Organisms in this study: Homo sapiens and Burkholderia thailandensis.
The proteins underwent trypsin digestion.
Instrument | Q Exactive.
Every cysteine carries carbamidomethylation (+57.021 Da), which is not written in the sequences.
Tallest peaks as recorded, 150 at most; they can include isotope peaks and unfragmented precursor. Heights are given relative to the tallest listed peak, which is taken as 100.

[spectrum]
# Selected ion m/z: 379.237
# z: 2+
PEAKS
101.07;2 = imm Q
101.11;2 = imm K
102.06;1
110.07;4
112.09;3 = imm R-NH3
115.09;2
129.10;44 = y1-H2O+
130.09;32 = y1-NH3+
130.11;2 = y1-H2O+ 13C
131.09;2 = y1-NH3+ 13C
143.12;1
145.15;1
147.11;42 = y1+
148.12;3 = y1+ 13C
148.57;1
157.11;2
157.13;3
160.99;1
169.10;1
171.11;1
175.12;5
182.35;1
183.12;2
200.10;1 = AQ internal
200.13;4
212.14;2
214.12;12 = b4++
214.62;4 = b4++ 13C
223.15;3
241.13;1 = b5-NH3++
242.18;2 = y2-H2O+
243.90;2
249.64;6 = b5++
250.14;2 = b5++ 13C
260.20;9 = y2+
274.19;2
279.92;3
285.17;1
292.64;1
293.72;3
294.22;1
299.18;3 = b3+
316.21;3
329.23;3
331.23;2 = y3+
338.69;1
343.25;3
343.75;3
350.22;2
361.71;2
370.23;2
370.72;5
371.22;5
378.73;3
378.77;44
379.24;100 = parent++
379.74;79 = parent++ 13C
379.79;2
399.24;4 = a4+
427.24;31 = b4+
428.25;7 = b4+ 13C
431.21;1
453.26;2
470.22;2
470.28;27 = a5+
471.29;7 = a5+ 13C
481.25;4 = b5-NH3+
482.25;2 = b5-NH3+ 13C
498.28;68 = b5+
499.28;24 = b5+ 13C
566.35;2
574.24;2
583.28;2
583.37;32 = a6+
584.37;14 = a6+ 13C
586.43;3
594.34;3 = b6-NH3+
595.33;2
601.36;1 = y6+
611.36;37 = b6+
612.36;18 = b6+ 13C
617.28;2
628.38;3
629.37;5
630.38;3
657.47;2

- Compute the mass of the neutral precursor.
  The calculation (m/z − 1.00728) × 2 returns 756.459 Da.

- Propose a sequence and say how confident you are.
  #1 RAAQALK - 98%